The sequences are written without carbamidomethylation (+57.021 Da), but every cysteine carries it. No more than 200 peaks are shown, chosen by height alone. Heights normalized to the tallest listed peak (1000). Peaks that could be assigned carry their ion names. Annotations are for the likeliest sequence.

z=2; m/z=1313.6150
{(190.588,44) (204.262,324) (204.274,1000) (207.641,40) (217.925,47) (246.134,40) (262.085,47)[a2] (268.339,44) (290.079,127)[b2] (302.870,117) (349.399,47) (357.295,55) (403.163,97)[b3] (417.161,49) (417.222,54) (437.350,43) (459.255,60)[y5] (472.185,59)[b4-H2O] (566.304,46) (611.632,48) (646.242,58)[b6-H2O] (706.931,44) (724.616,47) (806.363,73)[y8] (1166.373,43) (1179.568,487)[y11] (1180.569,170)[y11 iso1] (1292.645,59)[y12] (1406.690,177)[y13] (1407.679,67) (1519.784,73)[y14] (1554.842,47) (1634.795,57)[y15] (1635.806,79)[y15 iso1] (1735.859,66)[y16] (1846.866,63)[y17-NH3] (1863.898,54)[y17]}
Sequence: CELSSSVQTDINLPYLTMDASGPK 0.90
PTMs: only the fixed ones
Elemental formula: C111H180N28O41S2
Calculated mass: 2625.2302 Da
Intensity explained: 45%
Bonds covered: 11 of 23
Species: Mus musculus
Neutral mass: 2625.215 Da

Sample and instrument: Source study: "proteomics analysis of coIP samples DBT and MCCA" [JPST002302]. In terms of species, the sample is from Mus musculus. Recorded for this sample: genotype: wild type; treatment: anti-MCCA antibody pull-down. Proteins were subjected to digestion with trypsin. Measured on Q Exactive (HCD).